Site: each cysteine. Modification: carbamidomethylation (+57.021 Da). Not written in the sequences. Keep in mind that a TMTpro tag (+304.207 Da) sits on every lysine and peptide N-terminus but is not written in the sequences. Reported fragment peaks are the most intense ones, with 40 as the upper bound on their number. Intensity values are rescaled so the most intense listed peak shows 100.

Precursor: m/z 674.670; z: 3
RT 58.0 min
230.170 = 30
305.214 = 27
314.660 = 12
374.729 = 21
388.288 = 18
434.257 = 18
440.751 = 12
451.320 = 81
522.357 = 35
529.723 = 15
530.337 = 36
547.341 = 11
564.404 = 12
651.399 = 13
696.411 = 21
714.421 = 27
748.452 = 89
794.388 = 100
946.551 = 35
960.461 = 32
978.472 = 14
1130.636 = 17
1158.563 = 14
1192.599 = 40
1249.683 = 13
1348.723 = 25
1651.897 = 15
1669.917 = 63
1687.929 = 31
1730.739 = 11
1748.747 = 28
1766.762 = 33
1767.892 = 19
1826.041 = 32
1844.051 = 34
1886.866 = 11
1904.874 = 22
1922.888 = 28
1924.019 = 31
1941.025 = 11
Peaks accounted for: intact tag (305.214); b2²⁺ (314.660); y4²⁺ (374.729); y1 (451.320); y2 (522.357); b6-H2O²⁺ (529.723); b2-H3PO4 (530.337); y3 (651.399); y4 (748.452); b4-H3PO4 (794.388); y6 (946.551); b6-H3PO4 (978.472); y8 (1130.636)
Proposed peptide: RS[Phospho]PS[Phospho]PSPTPEAK 65%; RS[Phospho]PSPS[Phospho]PTPEAK 30%
From protein: SWI/SNF complex subunit SMARCC2 (Smarcc2, Q6PDG5); Residues: 301-312

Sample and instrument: The sample was taken from Mus musculus. Recorded for this sample: material: chondrocytes; extract: phosphopeptide enriched (Fe-NTA); fraction: 11. Protease for the digest: trypsin. Instrument | Orbitrap Fusion Lumos.